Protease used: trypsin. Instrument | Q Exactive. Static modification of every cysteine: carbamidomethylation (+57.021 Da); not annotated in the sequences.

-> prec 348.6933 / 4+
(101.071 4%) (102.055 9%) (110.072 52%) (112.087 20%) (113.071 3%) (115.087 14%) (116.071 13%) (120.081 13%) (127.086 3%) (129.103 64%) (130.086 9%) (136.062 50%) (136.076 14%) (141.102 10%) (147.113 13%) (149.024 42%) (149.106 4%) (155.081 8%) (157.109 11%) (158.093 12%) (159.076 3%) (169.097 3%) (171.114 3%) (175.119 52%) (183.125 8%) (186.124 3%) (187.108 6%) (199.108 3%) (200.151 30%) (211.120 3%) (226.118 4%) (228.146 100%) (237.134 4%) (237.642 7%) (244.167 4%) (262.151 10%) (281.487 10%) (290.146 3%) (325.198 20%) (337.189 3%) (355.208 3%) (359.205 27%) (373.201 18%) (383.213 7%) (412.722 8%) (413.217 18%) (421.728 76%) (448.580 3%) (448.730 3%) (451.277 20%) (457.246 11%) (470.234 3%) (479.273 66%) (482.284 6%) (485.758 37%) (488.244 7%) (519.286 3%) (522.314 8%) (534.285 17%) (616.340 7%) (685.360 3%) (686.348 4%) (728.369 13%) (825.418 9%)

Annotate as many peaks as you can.
b2 228.146, y7++ 421.728, b5 479.273, y1 175.119, y9++ 485.758, a2 200.151, y3 359.205, a5 451.277, imm(R-NH3) 112.087, b3 325.198, y7-NH3++ 413.217, y6++ 373.201, y10++ 534.285, y6-NH3 728.369, y1-NH3 158.093, y8++ 457.246, y1-H2O 157.109, y2 262.151, internal AP-CO 141.102, y7+++ 281.487, y7-NH3 825.418, imm(E) 102.055, y7-H2O++ 412.722, internal PG 155.081, y4 488.244, internal PGA 226.118, internal PTR 355.208, internal PT 199.108, internal PT-CO 171.114, y8-NH3++ 448.730, b2-NH3 211.120, internal PG-CO 127.086, internal AP 169.097, y4-H2O 470.234

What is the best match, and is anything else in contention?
{"RAPPGAPTREPSR": "very strong, 99%"}

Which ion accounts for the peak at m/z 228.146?
m/z 228.146, ion b2, the first 2 residues (RA), charge 1+.

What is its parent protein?
non-specific serine/threonine protein kinase (stk-23, Q1K4T2), residues 193 to 205.

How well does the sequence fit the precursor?
Since the calculated m/z is 348.6930, the error works out to +0.8 ppm.

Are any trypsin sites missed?
Missed cleavages: 2; C-terminal to R1 and R9.